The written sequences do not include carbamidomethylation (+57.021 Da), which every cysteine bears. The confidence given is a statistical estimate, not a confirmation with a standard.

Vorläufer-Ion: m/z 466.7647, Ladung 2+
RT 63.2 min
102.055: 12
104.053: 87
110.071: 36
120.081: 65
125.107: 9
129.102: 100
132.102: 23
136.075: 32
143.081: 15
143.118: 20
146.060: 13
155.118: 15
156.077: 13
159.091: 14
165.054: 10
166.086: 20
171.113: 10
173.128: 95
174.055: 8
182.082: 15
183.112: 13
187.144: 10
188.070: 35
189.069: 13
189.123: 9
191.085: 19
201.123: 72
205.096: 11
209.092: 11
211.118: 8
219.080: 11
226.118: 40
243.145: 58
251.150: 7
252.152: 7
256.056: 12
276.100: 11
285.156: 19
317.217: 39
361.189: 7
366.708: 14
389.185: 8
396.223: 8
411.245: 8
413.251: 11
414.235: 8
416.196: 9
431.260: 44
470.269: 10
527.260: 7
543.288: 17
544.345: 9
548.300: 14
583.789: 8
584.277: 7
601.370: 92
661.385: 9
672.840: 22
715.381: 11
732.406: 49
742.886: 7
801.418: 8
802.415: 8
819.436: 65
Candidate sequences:
* LSMGINKGL [confident, 99%]
Precursor mass error: -1.3 ppm | Explained intensity: 55% | Bond coverage: 8 of 8 | Protein match: Kinesin-like protein KIF21A (KIF21A, Q7Z4S6) | Residues: 1045-1053 | Taxon: Homo sapiens | Measured neutral mass: 931.515 Da
Peak labels:
102.055: 12 = ?
104.053: 87 = imm M
110.071: 36 = ?
120.081: 65 = ?
125.107: 9 = ?
129.102: 100 = ?
132.102: 23 = y1
136.075: 32 = ?
143.081: 15 = ?
143.118: 20 = ?
146.060: 13 = ?
155.118: 15 = ?
156.077: 13 = ?
159.091: 14 = ?
165.054: 10 = ?
166.086: 20 = ?
171.113: 10 = y2-H2O
173.128: 95 = a2
174.055: 8 = ?
182.082: 15 = ?
183.112: 13 = b2-H2O
187.144: 10 = ?
188.070: 35 = ?
189.069: 13 = internal-MG
189.123: 9 = y2
191.085: 19 = internal-SM-CO
201.123: 72 = b2
205.096: 11 = ?
209.092: 11 = ?
211.118: 8 = ?
219.080: 11 = internal-SM
226.118: 40 = ?
243.145: 58 = internal-NK
251.150: 7 = ?
252.152: 7 = ?
256.056: 12 = ?
276.100: 11 = internal-SMG
285.156: 19 = internal-GIN
317.217: 39 = y3
361.189: 7 = a4
366.708: 14 = y7++
389.185: 8 = b4
396.223: 8 = ?
411.245: 8 = ?
413.251: 11 = y4-H2O
414.235: 8 = y4-NH3
416.196: 9 = internal-MGIN
431.260: 44 = y4
470.269: 10 = ?
527.260: 7 = ?
543.288: 17 = ?
544.345: 9 = y5
548.300: 14 = ?
583.789: 8 = ?
584.277: 7 = ?
601.370: 92 = y6
661.385: 9 = ?
672.840: 22 = ?
715.381: 11 = y7-NH3
732.406: 49 = y7
742.886: 7 = ?
801.418: 8 = ?
802.415: 8 = y8-NH3
819.436: 65 = y8

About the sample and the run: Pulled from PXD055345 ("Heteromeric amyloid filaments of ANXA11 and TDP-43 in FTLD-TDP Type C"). The biological material was derived from Homo sapiens. The sample: material: prefrontal cortex, sarkosyl-insoluble filament extract; clinical group: FTLD-TDP type C; extract: sarkosyl-insoluble, chymotrypsin digest; fraction: 4. Digest: chymotrypsin. Acquired on Q Exactive Plus with HCD.